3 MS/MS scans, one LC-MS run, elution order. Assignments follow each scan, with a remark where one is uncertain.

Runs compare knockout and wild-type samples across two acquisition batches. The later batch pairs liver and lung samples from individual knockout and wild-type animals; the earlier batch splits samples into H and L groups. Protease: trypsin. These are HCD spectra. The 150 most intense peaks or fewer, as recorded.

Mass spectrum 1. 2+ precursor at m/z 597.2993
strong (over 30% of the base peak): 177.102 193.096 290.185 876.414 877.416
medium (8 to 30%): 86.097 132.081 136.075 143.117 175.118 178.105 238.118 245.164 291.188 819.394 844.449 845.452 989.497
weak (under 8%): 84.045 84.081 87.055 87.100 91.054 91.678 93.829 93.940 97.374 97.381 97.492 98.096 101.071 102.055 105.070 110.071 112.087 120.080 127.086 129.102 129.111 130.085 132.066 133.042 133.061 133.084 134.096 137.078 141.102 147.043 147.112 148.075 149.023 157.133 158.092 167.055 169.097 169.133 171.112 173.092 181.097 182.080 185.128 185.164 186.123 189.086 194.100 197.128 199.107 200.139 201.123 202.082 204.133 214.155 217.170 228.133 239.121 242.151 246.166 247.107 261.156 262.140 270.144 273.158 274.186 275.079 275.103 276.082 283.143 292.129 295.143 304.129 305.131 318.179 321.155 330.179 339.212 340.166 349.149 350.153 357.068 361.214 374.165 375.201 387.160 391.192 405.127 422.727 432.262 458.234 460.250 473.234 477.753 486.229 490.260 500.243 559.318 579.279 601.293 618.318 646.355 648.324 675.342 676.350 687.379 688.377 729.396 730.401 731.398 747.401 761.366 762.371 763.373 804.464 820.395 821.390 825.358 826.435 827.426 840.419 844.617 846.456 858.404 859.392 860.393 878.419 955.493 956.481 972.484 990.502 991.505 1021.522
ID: none found

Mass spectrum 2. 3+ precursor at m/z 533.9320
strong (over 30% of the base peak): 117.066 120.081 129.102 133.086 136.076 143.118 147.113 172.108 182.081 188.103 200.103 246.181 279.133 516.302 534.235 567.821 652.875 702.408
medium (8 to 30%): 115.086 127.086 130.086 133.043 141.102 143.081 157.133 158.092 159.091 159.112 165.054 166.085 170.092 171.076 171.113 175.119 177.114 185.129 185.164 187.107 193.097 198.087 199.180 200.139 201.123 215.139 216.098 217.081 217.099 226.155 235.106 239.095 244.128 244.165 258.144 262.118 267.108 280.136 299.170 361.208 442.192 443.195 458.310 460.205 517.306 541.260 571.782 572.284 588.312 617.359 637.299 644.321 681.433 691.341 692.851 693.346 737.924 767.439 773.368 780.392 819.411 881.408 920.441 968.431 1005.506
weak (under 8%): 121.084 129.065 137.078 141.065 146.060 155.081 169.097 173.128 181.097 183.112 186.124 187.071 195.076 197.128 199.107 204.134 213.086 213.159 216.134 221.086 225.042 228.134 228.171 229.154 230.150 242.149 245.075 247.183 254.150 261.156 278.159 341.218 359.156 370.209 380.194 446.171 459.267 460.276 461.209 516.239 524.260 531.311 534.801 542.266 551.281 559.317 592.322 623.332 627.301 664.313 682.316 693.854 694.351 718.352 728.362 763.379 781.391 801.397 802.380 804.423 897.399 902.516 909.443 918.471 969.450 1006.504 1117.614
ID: (+57.02)-SALEHSVQC(+57.02)AVDVK
Confidence: 70%
Fragment ions: 117.066 is a(1), 129.102 is y(1)-H2O, 130.086 is y(1)-NH3, 133.043 is imm(C(cam)), 147.113 is y(1), 188.103 is a(2), 198.087 is b(2)-H2O, 216.098 is b(2), 217.099 is b(2) isotope, 228.171 is y(2)-H2O, 229.154 is y(2)-NH3, 246.181 is y(2), 247.183 is y(2) isotope, 361.208 is y(3), 460.276 is y(4), 531.311 is y(5), 571.782 is y(10)²⁺, 572.284 is y(10)²⁺ isotope, 627.301 is y(11)-H2O²⁺, 682.316 is b(6), 691.341 is y(6), 692.851 is y(12)²⁺, 693.346 is y(12)²⁺ isotope, 728.362 is y(13)²⁺, 763.379 is b(7)-H2O, 801.397 is y(7)-H2O, 802.380 is y(7)-NH3, 909.443 is b(8), 918.471 is y(8), 1005.506 is y(9), 1006.504 is y(9) isotope

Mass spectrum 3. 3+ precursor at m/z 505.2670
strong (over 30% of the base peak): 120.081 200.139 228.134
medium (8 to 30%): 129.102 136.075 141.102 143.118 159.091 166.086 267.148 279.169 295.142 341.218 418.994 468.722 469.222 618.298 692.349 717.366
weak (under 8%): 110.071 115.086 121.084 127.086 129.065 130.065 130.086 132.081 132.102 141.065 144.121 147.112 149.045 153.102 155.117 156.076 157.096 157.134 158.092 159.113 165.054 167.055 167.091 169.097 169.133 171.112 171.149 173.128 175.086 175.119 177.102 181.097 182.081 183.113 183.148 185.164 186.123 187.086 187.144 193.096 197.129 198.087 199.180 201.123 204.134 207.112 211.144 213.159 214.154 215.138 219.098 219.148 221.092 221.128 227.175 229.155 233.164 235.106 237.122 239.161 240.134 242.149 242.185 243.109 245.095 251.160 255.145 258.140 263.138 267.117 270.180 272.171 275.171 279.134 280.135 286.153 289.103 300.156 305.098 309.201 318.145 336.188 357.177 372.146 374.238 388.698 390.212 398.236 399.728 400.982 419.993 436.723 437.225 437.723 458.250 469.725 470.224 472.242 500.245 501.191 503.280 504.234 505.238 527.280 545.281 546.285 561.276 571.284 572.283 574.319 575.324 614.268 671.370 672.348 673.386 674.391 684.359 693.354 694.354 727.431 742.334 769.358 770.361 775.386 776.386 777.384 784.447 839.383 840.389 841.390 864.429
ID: (+57.02)-ANEELAGVVAEVQK
Confidence: 40%
Fragment ions: 129.065 is b(1), 129.102 is y(1)-H2O, 130.086 is y(1)-NH3, 147.112 is y(1), 243.109 is b(2), 258.140 is y(2)-NH3, 275.171 is y(2), 372.146 is b(3), 374.238 is y(3), 501.191 is b(4), 503.280 is y(4), 574.319 is y(5), 575.324 is y(5) isotope, 614.268 is b(5), 673.386 is y(6), 674.391 is y(6) isotope, 684.359 is y(13)-H2O²⁺, 742.334 is b(7)